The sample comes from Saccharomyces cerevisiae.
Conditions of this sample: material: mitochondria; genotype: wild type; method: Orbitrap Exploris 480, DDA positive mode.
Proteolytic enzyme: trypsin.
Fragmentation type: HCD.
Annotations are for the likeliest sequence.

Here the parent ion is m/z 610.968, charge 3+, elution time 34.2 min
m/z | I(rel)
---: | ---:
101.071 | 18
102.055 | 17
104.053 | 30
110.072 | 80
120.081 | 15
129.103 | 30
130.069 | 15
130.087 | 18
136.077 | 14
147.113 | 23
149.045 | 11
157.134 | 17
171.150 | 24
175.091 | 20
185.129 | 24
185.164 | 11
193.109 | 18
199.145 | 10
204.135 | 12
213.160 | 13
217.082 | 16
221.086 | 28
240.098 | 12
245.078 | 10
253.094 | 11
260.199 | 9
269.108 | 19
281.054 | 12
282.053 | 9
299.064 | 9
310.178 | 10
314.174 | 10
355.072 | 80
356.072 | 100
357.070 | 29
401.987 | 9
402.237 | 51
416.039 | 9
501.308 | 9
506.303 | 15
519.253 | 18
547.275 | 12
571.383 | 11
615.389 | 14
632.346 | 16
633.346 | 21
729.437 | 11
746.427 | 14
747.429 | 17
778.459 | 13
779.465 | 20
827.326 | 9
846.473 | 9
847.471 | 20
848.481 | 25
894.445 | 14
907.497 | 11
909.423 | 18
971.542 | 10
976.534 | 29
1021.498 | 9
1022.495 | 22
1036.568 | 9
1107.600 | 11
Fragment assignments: {"102.055": "imm E", "104.053": "imm M", "110.072": "imm H", "129.103": "y1-H2O", "130.087": "y1-NH3", "136.077": "imm Y", "147.113": "y1", "175.091": "a2", "310.178": "y2", "506.303": "y4"}
Proposed sequence: MAGSDIHEALHYPVYK 60%; else something else 40%